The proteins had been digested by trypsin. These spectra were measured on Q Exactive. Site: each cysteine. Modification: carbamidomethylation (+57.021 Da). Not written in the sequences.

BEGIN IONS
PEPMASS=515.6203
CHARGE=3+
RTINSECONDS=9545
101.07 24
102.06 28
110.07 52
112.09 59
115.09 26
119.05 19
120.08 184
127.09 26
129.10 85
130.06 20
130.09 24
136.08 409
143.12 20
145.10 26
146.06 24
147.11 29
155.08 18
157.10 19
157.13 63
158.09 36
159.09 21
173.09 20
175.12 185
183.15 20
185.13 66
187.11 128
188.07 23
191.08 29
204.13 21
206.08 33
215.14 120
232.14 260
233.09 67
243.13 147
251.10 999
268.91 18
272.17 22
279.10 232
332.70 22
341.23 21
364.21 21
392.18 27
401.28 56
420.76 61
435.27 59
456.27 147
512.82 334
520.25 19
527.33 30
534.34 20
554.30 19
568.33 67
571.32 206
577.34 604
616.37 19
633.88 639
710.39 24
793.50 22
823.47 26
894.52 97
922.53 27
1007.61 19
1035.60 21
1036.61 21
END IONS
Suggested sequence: DYLEIALRPLEGR
Confidence: very high
Other candidates: none in contention
Calculated monoisotopic mass: 1543.8358 Da | Precursor mass error: +2.1 ppm | Share of listed intensity explained: 78% | Precursor neutral mass: 1543.839 Da | Order taken from the database: D1-Y2, P9-E11
Identified fragments: {"102.06": "immonium E", "112.09": "immonium R-NH3", "136.08": "immonium Y", "157.13": "internal IA-CO", "158.09": "y1-NH3", "175.12": "y1", "185.13": "internal IA", "215.14": "internal LE-CO", "232.14": "y2", "243.13": "internal LE", "251.10": "a2", "279.10": "b2", "341.23": "internal ALR", "364.21": "y6++", "392.18": "b3", "420.76": "y7++", "456.27": "y8++", "512.82": "y9++", "568.33": "y10-H2O++", "571.32": "y5", "577.34": "y10++", "633.88": "y11++", "894.52": "y8-NH3", "1007.61": "y9-NH3"}